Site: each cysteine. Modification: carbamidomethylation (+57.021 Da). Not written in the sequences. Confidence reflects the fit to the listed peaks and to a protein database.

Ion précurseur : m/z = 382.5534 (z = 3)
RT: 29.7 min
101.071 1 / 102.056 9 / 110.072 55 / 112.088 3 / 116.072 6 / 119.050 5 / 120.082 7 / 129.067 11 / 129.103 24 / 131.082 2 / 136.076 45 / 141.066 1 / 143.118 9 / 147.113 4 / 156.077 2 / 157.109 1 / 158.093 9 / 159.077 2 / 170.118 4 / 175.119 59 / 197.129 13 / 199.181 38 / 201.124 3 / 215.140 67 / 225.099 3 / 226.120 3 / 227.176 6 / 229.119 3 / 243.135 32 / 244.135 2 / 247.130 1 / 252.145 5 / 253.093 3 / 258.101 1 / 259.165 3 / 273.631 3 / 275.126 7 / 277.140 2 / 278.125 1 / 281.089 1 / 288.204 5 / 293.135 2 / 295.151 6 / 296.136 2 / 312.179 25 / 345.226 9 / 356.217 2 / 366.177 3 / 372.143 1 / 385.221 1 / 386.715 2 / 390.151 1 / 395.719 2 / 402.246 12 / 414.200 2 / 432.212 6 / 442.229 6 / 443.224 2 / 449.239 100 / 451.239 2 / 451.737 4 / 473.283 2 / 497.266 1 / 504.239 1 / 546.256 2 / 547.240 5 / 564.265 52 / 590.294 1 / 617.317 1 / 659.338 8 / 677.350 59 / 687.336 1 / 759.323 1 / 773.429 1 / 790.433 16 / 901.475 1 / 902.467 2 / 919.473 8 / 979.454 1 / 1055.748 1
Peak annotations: 175.119 y(1), 312.179 y(2), 449.239 y(3), 564.265 y(4), 677.350 y(5), 790.433 y(6), 395.719 y(6)(2+), 919.473 y(7), 227.176 b(2), 356.217 b(3), 157.109 y(1)-H2O, 158.093 y(1)-NH3, 295.151 y(2)-NH3, 432.212 y(3)-NH3, 546.256 y(4)-H2O, 547.240 y(4)-NH3, 273.631 y(4)-H2O(2+), 659.338 y(5)-H2O, 386.715 y(6)-H2O(2+), 901.475 y(7)-H2O, 451.239 y(7)-H2O(2+), 199.181 a(2), 201.124 int ID-CO, 215.140 int IE-CO, 225.099 int DH-CO, 229.119 int ID, 243.135 int IE, 247.130 int HH-CO, 253.093 int DH, 275.126 int HH, 366.177 int IDH, 390.151 int DHH, 102.056 imm. E, 110.072 imm. H, 112.088 imm. R-NH3
Leading candidate: IIEIIDHHR
Certainty: 99%
PTMs: none
Error: +2.7 ppm
Share of listed intensity explained: 74%
Bonds covered: 7 of 8
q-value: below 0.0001
Stretches of unproven order: none

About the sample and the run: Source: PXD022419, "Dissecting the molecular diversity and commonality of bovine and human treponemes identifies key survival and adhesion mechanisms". The sample: material: cell pellet. Digestion: trypsin. The spectra were recorded on Q Exactive.